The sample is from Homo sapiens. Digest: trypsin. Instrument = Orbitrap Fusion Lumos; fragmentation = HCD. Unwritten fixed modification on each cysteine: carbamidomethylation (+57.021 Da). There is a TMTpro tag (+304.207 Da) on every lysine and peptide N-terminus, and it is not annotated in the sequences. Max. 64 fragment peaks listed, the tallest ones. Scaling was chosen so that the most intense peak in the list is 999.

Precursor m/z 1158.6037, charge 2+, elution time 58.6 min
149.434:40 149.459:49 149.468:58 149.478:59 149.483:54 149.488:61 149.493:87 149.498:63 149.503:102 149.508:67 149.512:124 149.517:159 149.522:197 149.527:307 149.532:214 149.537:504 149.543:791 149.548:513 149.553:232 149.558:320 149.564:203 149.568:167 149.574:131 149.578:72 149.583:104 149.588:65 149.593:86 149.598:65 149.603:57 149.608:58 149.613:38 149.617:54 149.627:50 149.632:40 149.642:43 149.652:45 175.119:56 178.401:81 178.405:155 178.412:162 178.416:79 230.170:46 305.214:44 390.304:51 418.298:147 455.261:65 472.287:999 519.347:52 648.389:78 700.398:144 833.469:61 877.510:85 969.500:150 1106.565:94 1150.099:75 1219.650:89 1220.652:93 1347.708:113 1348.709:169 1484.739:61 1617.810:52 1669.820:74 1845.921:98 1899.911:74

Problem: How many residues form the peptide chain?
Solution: Peptide length = 19 residues.

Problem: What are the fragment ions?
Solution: 175.119 (y1), 472.287 (y4), 700.398 (y6), 969.500 (y9), 418.298 (b1), 519.347 (b2), 648.389 (b3), 833.469 (b5), 1106.565 (b8), 1219.650 (b9), 1347.708 (b10), 455.261 (y4-17), 390.304 (a1), 1150.099 (prec-17(2+)), 305.214 (cleaved tag), 1220.652 (b9+i), 1348.709 (b10+i)

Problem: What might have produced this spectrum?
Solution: LTEGQGSEIQPGDLDPLSR, 0.99